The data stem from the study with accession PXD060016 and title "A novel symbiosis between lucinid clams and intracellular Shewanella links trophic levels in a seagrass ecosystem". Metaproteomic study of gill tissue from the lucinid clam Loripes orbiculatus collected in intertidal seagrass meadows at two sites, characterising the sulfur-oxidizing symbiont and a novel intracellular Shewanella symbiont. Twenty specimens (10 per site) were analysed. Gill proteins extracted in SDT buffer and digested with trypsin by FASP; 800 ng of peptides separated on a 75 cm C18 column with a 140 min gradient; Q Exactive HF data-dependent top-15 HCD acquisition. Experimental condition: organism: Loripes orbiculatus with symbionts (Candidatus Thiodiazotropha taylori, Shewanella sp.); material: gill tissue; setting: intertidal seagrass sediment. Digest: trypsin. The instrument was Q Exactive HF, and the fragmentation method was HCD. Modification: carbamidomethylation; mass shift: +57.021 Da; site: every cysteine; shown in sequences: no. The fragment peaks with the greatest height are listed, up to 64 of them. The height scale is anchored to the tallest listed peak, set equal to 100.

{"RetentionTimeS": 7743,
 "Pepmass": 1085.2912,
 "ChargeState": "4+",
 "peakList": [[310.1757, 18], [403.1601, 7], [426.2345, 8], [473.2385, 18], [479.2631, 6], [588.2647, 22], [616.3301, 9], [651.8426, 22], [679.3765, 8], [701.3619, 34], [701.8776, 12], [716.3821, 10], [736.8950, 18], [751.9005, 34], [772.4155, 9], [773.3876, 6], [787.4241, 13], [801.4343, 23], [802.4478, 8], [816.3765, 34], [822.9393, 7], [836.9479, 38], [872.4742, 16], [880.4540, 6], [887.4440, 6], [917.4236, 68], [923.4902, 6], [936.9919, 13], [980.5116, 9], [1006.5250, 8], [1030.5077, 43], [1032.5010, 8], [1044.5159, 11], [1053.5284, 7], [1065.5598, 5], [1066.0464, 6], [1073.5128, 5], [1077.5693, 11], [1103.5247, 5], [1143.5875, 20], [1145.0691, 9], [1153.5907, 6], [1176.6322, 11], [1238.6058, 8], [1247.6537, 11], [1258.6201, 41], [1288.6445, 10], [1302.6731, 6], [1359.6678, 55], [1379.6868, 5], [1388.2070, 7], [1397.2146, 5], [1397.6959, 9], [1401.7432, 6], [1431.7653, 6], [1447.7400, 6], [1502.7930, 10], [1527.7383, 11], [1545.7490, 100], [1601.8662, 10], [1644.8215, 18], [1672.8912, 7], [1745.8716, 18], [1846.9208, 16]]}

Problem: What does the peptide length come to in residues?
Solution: 40 residues.

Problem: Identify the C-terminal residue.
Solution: That is lysine (K).

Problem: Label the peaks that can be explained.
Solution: {"310.1757": "y2 +YK", "473.2385": "y3 +Y", "588.2647": "y4 +D", "816.3765": "y6 +DL", "917.4236": "y7 +T", "1030.5077": "y8 +L", "1143.5875": "y9 +L", "1258.6201": "y10 +D", "1359.6678": "y11 +T", "1545.7490": "y12 +W", "1644.8215": "y13 +V", "1745.8716": "y14 +T", "1846.9208": "y15 +T", "426.2345": "b4", "679.3765": "b7 +PGV", "1431.7653": "b14", "716.3821": "b14^2+", "1502.7930": "b15 +A", "751.9005": "b15^2+", "1601.8662": "b16 +V", "801.4343": "b16^2+", "1672.8912": "b17 +A", "836.9479": "b17^2+", "872.4742": "b18^2+ +A", "936.9919": "b19^2+ +E", "980.5116": "b20^2+ +S", "1153.5907": "b24^2+", "1397.2146": "b28^2+", "1527.7383": "y12-18", "1066.0464": "b22-17^2+", "1145.0691": "b24-17^2+", "1288.6445": "b26-17^2+", "1388.2070": "b28-18^2+", "403.1601": "int WTD", "479.2631": "int PQPGV"}

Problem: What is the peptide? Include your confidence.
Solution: VTPQPGVPREEVAAAVAAESSTGTWTTVWTDLLTDLDYYK (prob. 99%)

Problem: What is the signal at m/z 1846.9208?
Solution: The ion y15 gives the peak at m/z 1846.9208; it corresponds to the last 15 residues (TTVWTDLLTDLDYYK), charge 1+.

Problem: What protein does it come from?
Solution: Form I ribulose bisphosphate carboxylase large subunit (JAZ07_16005, A0A9E4N5G2, Candidatus Thiodiazotropha), residues 34 to 73.